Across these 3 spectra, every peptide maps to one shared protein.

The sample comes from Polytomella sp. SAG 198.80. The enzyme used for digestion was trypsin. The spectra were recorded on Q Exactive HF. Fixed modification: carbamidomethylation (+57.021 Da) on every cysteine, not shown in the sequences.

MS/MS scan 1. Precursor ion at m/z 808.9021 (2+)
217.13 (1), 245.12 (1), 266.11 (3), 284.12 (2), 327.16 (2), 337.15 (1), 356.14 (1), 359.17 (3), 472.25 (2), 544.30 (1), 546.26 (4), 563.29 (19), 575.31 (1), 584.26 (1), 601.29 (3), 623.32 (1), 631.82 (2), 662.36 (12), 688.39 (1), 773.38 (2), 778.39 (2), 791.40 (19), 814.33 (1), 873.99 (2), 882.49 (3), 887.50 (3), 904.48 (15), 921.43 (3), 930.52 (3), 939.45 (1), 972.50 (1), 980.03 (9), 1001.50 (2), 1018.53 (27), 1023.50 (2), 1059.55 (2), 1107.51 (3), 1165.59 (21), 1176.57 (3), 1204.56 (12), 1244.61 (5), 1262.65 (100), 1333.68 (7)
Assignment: EGPAPFNLEVPQYR
ID confidence: 0.99
Peaks accounted for: 563.29 (y4+); 662.36 (y5+); 791.40 (y6+); 904.48 (y7+); 1018.53 (y8+); 1165.59 (y9+); 1262.65 (y10+); 631.82 (y10++); 1333.68 (y11+); 284.12 (b3+); 546.26 (y4-NH3+); 773.38 (y6-H2O+); 1001.50 (y8-NH3+); 623.32 (y10-NH3++); 266.11 (b3-H2O+); 337.15 (b4-H2O+); 359.17 (internal PFN); 472.25 (internal PFNL); 601.29 (internal PFNLE)

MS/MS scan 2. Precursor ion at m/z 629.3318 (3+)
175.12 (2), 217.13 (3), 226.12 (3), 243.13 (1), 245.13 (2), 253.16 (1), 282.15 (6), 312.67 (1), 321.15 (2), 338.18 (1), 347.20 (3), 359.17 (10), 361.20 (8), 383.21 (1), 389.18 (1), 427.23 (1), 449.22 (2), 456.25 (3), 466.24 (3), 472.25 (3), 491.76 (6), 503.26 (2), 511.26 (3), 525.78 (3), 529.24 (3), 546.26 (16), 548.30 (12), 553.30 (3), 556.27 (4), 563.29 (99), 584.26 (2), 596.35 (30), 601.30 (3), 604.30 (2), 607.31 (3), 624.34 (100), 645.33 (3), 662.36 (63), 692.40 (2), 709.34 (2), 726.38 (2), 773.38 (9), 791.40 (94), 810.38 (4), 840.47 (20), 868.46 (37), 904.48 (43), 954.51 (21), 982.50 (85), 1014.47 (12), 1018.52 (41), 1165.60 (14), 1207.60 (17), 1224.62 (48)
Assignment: IREGPAPFNLEVPQYR
ID confidence: 0.99
Peaks accounted for: 175.12 (y1+); 338.18 (y2+); 466.24 (y3+); 563.29 (y4+); 282.15 (y4++); 662.36 (y5+); 791.40 (y6+); 904.48 (y7+); 1018.52 (y8+); 1165.60 (y9+); 456.25 (b4+); 553.30 (b5+); 624.34 (b6+); 312.67 (b6++); 361.20 (b7++); 868.46 (b8+); 982.50 (b9+); 491.76 (b9++); 548.30 (b10++); 1224.62 (b11+); 321.15 (y2-NH3+); 449.22 (y3-NH3+); 546.26 (y4-NH3+); 645.33 (y5-NH3+); 773.38 (y6-H2O+); 253.16 (b2-NH3+); 607.31 (b6-NH3+); 1207.60 (b11-NH3+); 604.30 (b11-NH3++); 596.35 (a6+); 840.47 (a8+); 954.51 (a9+); 217.13 (internal PF-CO); 226.12 (internal PQ); 243.13 (internal LE); 245.13 (internal PF); 359.17 (internal PFN); 389.18 (internal PQY); 472.25 (internal PFNL)

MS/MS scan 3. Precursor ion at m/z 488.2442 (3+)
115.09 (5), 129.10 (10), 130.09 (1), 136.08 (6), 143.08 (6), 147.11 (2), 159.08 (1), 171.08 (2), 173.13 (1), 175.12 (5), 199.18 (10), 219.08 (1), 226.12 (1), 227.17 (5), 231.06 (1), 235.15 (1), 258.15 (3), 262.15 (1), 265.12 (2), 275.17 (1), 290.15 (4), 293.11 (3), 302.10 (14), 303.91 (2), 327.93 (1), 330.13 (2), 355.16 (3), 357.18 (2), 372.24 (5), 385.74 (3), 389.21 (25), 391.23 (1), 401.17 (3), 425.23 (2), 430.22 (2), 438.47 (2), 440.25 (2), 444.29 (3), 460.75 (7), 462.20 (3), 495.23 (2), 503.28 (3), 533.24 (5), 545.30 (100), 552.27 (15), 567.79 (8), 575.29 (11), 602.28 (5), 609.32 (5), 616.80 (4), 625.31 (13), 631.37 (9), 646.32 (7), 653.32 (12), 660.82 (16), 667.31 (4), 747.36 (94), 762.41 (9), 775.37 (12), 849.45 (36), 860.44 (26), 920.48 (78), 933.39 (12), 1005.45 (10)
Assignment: AAADDVASMKDIQK
ID confidence: 0.99
Peaks accounted for: 147.11 (y1+); 275.17 (y2+); 503.28 (y4+); 631.37 (y5+); 762.41 (y6+); 849.45 (y7+); 425.23 (y7++); 920.48 (y8+); 460.75 (y8++); 567.79 (y10++); 625.31 (y11++); 660.82 (y12++); 143.08 (b2+); 129.10 (y1-H2O+); 130.09 (y1-NH3+); 258.15 (y2-NH3+); 616.80 (y11-NH3++); 115.09 (a2+); 302.10 (internal ADD); 330.13 (internal DDV); 357.18 (internal DIQ); 401.17 (internal ADDV)

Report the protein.
Cytochrome b-c1 complex subunit Rieske, mitochondrial (PPAR00522_LOCUS325, A0A7S0UN45, Polytomella parva).

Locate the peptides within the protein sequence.
AAADDVASMKDIQK (166-179), IREGPAPFNLEVPQYR (228-243), EGPAPFNLEVPQYR (230-243).

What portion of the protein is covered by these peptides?
In residues: 30 of 253, or 12%.